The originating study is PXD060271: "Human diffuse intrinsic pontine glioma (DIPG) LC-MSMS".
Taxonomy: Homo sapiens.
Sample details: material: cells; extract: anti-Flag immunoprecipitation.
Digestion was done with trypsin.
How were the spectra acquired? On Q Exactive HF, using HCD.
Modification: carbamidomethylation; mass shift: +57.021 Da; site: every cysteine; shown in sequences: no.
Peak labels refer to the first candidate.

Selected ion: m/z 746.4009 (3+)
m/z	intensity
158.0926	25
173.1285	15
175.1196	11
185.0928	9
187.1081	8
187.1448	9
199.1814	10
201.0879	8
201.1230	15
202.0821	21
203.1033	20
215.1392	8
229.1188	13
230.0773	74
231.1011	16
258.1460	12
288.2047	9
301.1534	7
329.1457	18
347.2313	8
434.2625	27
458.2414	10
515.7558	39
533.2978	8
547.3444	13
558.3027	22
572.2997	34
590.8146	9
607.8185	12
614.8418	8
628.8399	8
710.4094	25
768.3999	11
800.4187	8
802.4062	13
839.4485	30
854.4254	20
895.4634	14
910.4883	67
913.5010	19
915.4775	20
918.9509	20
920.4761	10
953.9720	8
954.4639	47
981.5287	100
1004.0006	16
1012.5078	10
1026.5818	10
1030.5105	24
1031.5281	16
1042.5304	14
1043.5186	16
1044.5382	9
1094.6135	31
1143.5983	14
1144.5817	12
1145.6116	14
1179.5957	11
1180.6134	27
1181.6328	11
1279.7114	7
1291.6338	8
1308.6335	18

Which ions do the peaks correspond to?
347.2313 → y3
434.2625 → y4
547.3444 → y5
710.4094 → y6
839.4485 → y7
910.4883 → y8
981.5287 → y9
1094.6135 → y10
231.1011 → b2
802.4062 → b7
915.4775 → b8
458.2414 → b8(2+)
1030.5105 → b9
515.7558 → b9(2+)
1143.5983 → b10
572.2997 → b10(2+)
628.8399 → b11(2+)
1012.5078 → b9-H2O
203.1033 → a2
173.1285 → IS-CO internal
201.0879 → AE internal
201.1230 → IS internal
229.1188 → ID internal

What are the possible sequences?
TEDKKAEIDILAAEYISTVK, 0.99

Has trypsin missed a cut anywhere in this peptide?
2, located after K4 and K5.

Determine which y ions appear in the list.
y3, y4, y5, y6, y7, y8, y9 and y10.

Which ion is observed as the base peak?
The annotation at m/z 981.5287 is y9, which stands for the last 9 residues (AAEYISTVK), charge 1+.

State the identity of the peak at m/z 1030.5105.
m/z: 1030.5105 | Ion: b9 | Description: the first 9 residues (TEDKKAEID), charge 1+